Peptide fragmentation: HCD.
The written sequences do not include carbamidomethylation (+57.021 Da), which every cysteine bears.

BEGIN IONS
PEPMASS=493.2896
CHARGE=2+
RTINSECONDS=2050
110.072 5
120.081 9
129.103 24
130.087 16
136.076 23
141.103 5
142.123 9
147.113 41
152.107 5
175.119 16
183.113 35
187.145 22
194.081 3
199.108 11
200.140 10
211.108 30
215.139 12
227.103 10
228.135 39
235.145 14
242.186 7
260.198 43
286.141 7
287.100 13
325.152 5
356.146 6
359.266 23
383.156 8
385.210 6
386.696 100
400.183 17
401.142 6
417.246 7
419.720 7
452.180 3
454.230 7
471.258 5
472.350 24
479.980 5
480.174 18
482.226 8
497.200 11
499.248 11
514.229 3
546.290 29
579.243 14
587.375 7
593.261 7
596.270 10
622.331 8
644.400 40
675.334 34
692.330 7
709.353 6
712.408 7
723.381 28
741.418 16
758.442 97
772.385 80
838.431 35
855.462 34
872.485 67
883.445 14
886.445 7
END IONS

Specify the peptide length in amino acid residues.
Number of residues: 9.

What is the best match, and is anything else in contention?
LNNGDLVLK (almost certain)

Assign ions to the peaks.
129.103  y1-H2O
130.087  y1-NH3
147.113  y1
200.140  a2
211.108  b2-NH3
228.135  b2
242.186  y2-H2O
260.198  y2
286.141  internal GDL
287.100  internal NGD
325.152  b3-NH3
359.266  y3
385.210  internal GDLV
400.183  internal NGDL
401.142  internal NNGD
472.350  y4
497.200  b5-NH3
514.229  b5
587.375  y5
644.400  y6
709.353  b7-NH3
741.418  y7-NH3
758.442  y7
855.462  y8-NH3
872.485  y8

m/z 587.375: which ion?
Peak m/z 587.375 -> y5: the last 5 residues (DLVLK), charge 1+.